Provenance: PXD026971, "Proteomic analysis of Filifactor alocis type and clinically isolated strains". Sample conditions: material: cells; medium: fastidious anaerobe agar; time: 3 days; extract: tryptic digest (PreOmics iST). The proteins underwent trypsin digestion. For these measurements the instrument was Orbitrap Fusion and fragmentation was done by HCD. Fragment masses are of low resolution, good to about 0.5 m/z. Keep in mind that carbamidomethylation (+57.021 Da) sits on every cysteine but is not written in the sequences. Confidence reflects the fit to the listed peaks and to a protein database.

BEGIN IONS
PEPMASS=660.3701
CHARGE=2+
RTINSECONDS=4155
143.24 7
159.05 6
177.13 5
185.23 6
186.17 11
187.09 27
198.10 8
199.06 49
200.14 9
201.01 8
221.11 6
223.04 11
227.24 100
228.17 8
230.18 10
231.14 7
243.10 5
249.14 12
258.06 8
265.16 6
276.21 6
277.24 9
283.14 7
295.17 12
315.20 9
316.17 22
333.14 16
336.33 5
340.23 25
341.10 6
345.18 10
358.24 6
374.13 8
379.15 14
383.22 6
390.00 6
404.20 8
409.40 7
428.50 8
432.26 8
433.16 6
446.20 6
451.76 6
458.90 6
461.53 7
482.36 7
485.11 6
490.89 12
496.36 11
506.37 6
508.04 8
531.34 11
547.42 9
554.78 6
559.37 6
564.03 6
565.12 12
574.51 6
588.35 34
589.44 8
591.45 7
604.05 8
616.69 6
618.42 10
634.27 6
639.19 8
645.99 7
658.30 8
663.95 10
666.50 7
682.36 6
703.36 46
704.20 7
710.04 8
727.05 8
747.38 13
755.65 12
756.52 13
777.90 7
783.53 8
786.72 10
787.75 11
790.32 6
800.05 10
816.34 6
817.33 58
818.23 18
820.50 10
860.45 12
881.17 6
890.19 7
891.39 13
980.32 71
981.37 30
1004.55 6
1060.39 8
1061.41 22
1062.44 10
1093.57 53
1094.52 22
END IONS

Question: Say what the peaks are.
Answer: 333.14 y3 +TGR, 432.26 y4 +V, 531.34 y5 +V, 588.35 y6 +G, 703.36 y7 +D, 817.33 y8 +N, 980.32 y9 +Y, 490.89 y9^2+, 1093.57 y10 +L, 547.42 y10^2+, 604.05 y11^2+ +L, 227.24 b2 +IL, 340.23 b3 +L, 315.20 y3-H2O, 316.17 y3-NH3, 199.06 a2, 860.45 a8, 704.20 y7 isotope, 818.23 y8 isotope, 981.37 y9 isotope, 1094.52 y10 isotope

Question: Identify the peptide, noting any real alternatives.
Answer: ILLYNDGVVTGR (0.99)

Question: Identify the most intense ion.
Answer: The ion b2 gives the peak at m/z 227.24; it corresponds to the first 2 residues (IL), charge 1+.

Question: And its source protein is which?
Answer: phosphoenolpyruvate carboxykinase (ATP) (HMPREF0389_01410, D6GTH2), residues 75 to 86.

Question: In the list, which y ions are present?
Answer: y3, y4, y5, y6, y7, y8, y9, y10 and y11.

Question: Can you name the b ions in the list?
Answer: b2 and b3.